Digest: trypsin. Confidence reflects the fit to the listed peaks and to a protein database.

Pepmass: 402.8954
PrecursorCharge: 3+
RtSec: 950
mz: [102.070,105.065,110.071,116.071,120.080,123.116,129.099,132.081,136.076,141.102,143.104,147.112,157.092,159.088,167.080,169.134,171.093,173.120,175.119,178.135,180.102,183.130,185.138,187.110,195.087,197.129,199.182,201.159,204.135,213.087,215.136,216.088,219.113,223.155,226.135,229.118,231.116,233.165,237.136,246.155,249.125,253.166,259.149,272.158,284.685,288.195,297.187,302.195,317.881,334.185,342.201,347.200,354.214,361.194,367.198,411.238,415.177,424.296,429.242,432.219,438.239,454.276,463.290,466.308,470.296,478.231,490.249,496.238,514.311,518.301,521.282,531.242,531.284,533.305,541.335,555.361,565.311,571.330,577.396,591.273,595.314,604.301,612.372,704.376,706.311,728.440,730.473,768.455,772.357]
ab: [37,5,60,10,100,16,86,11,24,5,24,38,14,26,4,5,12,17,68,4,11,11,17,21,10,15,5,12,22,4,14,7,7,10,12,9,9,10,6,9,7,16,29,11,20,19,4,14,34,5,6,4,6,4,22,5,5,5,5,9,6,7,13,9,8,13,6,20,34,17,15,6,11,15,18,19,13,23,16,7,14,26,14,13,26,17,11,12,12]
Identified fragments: 147.112 -> y1 +K | 204.135 -> y2 +G | 367.198 -> y3 +Y | 496.238 -> y4 +E | 595.314 -> y5 +V | 470.296 -> b4 | 541.335 -> b5 +A | 612.372 -> b6 +A | 187.110 -> y2-NH3 | 478.231 -> y4-H2O | 531.284 -> y10-NH3²⁺ | 169.134 -> b3-H2O²⁺ | 136.076 -> Imm-Y
Call: KLIDAAVEYGK, probability 0.99
Chemical formula: C55H91N13O17; Calculated monoisotopic mass: 1205.6656 Da; Precursor error: -1.0 ppm; Matched intensity: 16%; Cleavages seen: 7 of 10; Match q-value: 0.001; Order taken from the database: K1-D4